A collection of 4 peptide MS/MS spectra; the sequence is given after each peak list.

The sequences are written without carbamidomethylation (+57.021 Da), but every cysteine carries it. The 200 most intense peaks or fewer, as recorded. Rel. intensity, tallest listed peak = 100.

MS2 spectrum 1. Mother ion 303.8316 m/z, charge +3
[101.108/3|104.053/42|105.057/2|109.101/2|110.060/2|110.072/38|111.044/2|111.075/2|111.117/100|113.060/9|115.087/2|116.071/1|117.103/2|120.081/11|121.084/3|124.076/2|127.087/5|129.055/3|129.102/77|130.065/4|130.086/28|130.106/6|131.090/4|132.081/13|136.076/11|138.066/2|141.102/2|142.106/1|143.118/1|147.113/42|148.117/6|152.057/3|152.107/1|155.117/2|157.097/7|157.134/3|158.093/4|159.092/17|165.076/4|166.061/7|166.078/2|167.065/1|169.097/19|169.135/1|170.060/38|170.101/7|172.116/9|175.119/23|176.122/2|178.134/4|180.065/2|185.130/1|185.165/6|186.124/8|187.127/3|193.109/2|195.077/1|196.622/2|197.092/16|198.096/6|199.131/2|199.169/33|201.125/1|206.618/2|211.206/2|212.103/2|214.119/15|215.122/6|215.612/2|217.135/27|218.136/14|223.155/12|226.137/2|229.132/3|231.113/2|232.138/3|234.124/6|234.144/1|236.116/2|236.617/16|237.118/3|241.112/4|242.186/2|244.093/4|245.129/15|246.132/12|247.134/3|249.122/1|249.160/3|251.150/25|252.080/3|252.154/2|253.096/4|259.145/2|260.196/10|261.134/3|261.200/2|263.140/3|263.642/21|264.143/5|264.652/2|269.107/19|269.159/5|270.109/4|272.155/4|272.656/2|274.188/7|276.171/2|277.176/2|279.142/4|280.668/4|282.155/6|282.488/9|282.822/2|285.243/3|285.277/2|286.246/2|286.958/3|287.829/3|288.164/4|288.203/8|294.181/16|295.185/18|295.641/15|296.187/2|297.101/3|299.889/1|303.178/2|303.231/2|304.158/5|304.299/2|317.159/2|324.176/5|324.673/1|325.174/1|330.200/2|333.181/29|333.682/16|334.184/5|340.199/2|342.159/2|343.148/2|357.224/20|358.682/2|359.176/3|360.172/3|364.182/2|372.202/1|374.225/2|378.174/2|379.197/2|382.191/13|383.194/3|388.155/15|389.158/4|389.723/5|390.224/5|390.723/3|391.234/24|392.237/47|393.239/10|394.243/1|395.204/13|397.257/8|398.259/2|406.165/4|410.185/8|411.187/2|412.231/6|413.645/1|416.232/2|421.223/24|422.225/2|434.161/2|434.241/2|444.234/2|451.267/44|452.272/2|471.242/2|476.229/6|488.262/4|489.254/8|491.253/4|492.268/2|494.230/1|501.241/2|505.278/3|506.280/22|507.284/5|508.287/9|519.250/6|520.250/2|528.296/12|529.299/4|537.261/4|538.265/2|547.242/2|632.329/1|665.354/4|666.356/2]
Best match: MLHMHLK
ID confidence: 0.99
Other contenders: none
Interpreted peaks: 101.108 immonium K, 104.053 immonium M, 105.057 immonium M 13C, 110.072 immonium H, 111.075 immonium H 13C, 129.102 y1-H2O, 130.086 y1-NH3, 130.106 y1-H2O 13C, 131.090 y1-NH3 13C, 147.113 y1, 148.117 y1 13C, 199.131 y3++, 217.135 a2, 242.186 y2-H2O, 245.129 b2, 260.196 y2, 261.200 y2 13C, 264.652 y4++, 333.181 y5++, 333.682 y5++ 13C, 334.184 y5++ 13C2, 364.182 b3-H2O, 382.191 b3, 383.194 b3 13C, 389.723 y6++, 390.224 y6++ 13C, 390.723 y6++ 13C2, 397.257 y3, 398.259 y3 13C, 406.165 internal HMH, 519.250 internal LHMH, 520.250 internal LHMH 13C, 528.296 y4, 529.299 y4 13C, 665.354 y5, 666.356 y5 13C

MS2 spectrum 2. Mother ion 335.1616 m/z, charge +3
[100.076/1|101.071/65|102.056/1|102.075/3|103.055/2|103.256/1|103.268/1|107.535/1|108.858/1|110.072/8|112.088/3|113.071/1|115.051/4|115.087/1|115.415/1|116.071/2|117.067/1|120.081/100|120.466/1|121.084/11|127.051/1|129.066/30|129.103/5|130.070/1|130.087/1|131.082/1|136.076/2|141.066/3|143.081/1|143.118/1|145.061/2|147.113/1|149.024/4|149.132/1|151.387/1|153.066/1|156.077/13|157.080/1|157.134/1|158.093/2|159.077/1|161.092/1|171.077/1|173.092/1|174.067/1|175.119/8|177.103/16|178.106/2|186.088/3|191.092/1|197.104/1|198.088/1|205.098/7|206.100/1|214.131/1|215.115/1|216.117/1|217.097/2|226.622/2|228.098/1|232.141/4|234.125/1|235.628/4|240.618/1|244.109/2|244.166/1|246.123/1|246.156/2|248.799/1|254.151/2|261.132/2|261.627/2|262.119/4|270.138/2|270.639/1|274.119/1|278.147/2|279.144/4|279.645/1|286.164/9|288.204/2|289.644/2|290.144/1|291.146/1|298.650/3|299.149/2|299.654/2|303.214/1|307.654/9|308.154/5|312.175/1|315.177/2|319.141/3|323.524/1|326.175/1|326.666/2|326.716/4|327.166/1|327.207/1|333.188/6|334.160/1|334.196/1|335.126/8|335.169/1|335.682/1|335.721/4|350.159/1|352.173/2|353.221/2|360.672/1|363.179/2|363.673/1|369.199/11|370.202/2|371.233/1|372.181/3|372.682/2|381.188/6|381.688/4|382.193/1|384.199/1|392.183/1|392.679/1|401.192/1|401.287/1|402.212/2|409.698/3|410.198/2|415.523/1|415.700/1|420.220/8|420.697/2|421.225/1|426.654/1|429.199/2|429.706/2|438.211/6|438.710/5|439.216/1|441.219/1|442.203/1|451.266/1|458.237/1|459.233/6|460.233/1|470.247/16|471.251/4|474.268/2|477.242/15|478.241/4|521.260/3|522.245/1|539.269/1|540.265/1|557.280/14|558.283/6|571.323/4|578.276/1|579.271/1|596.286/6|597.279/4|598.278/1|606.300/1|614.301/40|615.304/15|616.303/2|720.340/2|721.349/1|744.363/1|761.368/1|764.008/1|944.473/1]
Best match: GAGGFGSTGRH
ID confidence: 0.99
Other contenders: none
Interpreted peaks: 101.071 a2, 102.075 a2 13C, 110.072 immonium H, 112.088 immonium R-NH3, 115.051 internal GG, 117.067 internal GS-CO, 120.081 immonium F, 121.084 immonium F 13C, 127.051 internal GS-H2O, 129.066 b2, 130.070 b2 13C, 131.082 internal TG-CO, 141.066 internal TG-H2O, 145.061 internal GS, 156.077 y1, 157.080 y1 13C, 158.093 a3, 159.077 internal TG, 177.103 internal GF-CO, 178.106 internal GF-CO 13C, 186.088 b3, 205.098 internal GF, 206.100 internal GF 13C, 214.131 internal GR, 226.622 y4-H2O++, 235.628 y4++, 262.119 internal GGF, 270.138 y5-H2O++, 270.639 y5-H2O++ 13C, 279.144 y5++, 279.645 y5++ 13C, 298.650 y6-H2O++, 299.149 y6-H2O++ 13C, 307.654 y6++, 308.154 y6++ 13C, 312.175 y2, 315.177 internal TGR, 319.141 internal GGFG, 352.173 y3-NH3, 369.199 y3, 370.202 y3 13C, 372.181 y7-H2O++, 372.682 y7-H2O++ 13C, 381.188 y7++, 381.688 y7++ 13C, 382.193 y7++ 13C2, 402.212 internal STGR, 409.698 y8++, 410.198 y8++ 13C, 415.700 b10-H2O++, 438.211 y9++, 438.710 y9++ 13C, 439.216 y9++ 13C2, 470.247 y4, 471.251 y4 13C, 539.269 y5-H2O, 557.280 y5, 558.283 y5 13C, 596.286 y6-H2O, 597.279 y6-NH3, 598.278 y6-NH3 13C, 614.301 y6, 615.304 y6 13C, 616.303 y6 13C2, 761.368 y7

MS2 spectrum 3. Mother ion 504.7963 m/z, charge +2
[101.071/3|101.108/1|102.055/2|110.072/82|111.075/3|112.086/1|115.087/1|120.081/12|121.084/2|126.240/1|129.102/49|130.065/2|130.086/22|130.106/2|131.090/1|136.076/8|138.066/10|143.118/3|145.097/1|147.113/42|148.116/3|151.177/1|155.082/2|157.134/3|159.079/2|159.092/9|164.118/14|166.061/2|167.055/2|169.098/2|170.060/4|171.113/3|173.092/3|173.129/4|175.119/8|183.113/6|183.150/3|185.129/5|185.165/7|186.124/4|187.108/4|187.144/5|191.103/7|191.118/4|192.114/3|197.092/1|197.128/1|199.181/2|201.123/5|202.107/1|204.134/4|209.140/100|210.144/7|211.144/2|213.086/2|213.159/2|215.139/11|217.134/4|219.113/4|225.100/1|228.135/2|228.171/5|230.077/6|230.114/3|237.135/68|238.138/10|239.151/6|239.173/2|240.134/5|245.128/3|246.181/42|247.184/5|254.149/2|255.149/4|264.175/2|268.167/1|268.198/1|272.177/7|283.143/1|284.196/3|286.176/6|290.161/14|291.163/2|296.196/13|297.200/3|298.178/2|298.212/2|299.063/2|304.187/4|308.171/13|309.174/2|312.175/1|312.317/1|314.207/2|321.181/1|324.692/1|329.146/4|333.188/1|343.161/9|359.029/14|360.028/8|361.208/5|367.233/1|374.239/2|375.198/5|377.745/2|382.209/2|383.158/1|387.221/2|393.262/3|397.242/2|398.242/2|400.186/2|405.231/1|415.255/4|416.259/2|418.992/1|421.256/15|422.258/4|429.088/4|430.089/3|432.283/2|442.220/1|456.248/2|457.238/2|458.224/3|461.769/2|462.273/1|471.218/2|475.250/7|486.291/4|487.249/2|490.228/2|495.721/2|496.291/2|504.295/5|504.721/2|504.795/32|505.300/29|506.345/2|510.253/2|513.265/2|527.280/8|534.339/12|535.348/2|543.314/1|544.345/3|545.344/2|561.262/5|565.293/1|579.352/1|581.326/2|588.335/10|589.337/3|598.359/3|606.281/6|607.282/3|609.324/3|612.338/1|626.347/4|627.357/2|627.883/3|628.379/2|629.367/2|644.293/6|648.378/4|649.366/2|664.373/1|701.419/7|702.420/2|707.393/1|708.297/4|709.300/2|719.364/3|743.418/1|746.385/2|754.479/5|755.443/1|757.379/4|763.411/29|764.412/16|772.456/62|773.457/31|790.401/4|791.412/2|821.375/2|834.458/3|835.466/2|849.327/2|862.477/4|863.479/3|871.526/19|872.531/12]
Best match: HVALLNDVK
ID confidence: 0.99
Other contenders: none
Interpreted peaks: 101.108 immonium K, 110.072 immonium H, 111.075 immonium H 13C, 129.102 y1-H2O, 130.086 y1-NH3, 130.106 y1-H2O 13C, 131.090 y1-NH3 13C, 143.118 internal VA-CO, 147.113 y1, 148.116 y1 13C, 157.134 internal AL-CO, 171.113 internal VA, 185.129 internal AL, 209.140 a2, 210.144 a2 13C, 228.135 internal LN, 228.171 y2-H2O, 230.077 internal ND, 237.135 b2, 238.138 b2 13C, 246.181 y2, 247.184 y2 13C, 284.196 internal VAL, 290.161 b3-H2O, 291.163 b3-H2O 13C, 298.212 internal ALL, 308.171 b3, 309.174 b3 13C, 324.692 b6++, 329.146 internal NDV, 343.161 internal LND, 361.208 y3, 382.209 b7++, 393.262 a4, 421.256 b4, 422.258 b4 13C, 456.248 internal LLND, 457.238 y4-H2O, 458.224 y4-NH3, 475.250 y4, 504.795 precursor++, 505.300 precursor++ 13C, 506.345 a5, 534.339 b5, 588.335 y5, 589.337 y5 13C, 648.378 b6, 701.419 y6, 702.420 y6 13C, 746.385 b7-NH3, 763.411 b7, 764.412 b7 13C, 772.456 y7, 773.457 y7 13C, 862.477 b8, 863.479 b8 13C, 871.526 y8, 872.531 y8 13C

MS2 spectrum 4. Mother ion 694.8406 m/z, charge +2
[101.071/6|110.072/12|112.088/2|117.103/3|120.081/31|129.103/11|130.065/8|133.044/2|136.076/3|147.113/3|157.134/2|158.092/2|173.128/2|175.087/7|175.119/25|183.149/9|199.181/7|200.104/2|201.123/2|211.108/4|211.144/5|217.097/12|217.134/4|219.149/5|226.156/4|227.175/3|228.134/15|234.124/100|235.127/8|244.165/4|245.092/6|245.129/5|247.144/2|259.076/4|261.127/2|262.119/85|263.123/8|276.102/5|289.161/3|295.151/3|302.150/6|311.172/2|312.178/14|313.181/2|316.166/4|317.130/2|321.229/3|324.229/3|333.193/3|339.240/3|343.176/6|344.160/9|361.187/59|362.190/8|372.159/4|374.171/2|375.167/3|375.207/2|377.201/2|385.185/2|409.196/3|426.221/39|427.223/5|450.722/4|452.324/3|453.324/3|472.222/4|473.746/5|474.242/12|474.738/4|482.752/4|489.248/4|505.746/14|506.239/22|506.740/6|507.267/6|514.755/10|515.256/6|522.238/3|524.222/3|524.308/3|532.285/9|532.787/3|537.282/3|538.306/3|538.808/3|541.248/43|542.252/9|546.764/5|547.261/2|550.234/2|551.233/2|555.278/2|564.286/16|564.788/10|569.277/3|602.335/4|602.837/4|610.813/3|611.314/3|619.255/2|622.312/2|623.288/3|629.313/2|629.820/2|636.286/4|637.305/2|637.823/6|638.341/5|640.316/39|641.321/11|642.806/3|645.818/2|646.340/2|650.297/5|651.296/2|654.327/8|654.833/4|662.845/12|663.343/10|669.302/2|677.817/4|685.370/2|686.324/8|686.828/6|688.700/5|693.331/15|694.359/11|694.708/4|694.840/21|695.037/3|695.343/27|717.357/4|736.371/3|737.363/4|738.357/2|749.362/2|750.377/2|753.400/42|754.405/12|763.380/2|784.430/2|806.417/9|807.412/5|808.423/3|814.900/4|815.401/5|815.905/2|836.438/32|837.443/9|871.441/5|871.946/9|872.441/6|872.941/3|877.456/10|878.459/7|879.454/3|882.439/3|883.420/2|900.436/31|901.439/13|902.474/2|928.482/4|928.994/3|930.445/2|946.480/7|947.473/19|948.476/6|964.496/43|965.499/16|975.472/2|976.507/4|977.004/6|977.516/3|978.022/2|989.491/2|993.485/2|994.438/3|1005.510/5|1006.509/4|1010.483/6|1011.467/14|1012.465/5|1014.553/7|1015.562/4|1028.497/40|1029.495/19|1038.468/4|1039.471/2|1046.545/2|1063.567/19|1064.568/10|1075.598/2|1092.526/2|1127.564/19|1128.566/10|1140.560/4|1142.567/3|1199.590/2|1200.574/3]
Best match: NFVQM(+15.99)LVDNHR
ID confidence: 0.99
Other contenders: none
Interpreted peaks: 101.071 immonium Q, 110.072 immonium H, 112.088 immonium R-NH3, 120.081 immonium F, 158.092 y1-NH3, 175.119 y1, 219.149 internal FV-CO, 228.134 internal VQ, 234.124 a2, 235.127 a2 13C, 245.092 b2-NH3, 247.144 internal FV, 261.127 internal M(+15.99)L, 262.119 b2, 263.123 b2 13C, 276.102 internal QM(+15.99), 295.151 y2-NH3, 312.178 y2, 313.181 y2 13C, 333.193 a3, 343.176 b3-H2O, 344.160 b3-NH3, 361.187 b3, 362.190 b3 13C, 375.167 internal VQM(+15.99), 377.201 y6++, 409.196 y3-NH3, 426.221 y3, 427.223 y3 13C, 450.722 y7++, 472.222 b4-NH3, 482.752 y8-CH4SO++, 489.248 b4, 505.746 y8-H2O++, 506.239 y8-NH3++, 506.740 y8-NH3++ 13C, 514.755 y8++, 515.256 y8++ 13C, 522.238 internal FVQM(+15.99), 524.222 y4-NH3, 532.285 y9-CH4SO++, 532.787 y9-CH4SO++ 13C, 541.248 y4, 542.252 y4 13C, 555.278 y9-H2O++, 564.286 y9++, 564.788 y9++ 13C, 619.255 b5-NH3, 622.312 y5-H2O, 623.288 y5-NH3, 629.313 y10-NH3++, 629.820 y10-NH3++ 13C, 636.286 b5, 637.823 y10++, 640.316 y5, 641.321 y5 13C, 662.845 precursor-CH4SO++, 663.343 precursor-CH4SO++ 13C, 685.370 b6-CH4SO, 686.324 precursor-NH3++, 686.828 precursor-NH3++ 13C, 694.840 precursor++, 695.343 precursor++ 13C, 736.371 y6-NH3, 749.362 b6, 753.400 y6, 754.405 y6 13C, 836.438 y7-CH4SO, 837.443 y7-CH4SO 13C, 900.436 y7, 901.439 y7 13C, 964.496 y8-CH4SO, 965.499 y8-CH4SO 13C, 1010.483 y8-H2O, 1011.467 y8-NH3, 1012.465 y8-NH3 13C, 1028.497 y8, 1029.495 y8 13C, 1063.567 y9-CH4SO, 1064.568 y9-CH4SO 13C, 1127.564 y9, 1128.566 y9 13C

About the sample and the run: The study covers Homo sapiens and Burkholderia thailandensis. Click reaction with biotin-alkyne and streptavidin enrichment; short SDS-PAGE lane cut into 10 bands, in-gel trypsin digestion; nanoLC C18 coupled to Q Exactive, data-dependent top-15, label-free spectral counting. Protease: trypsin. Run on Q Exactive.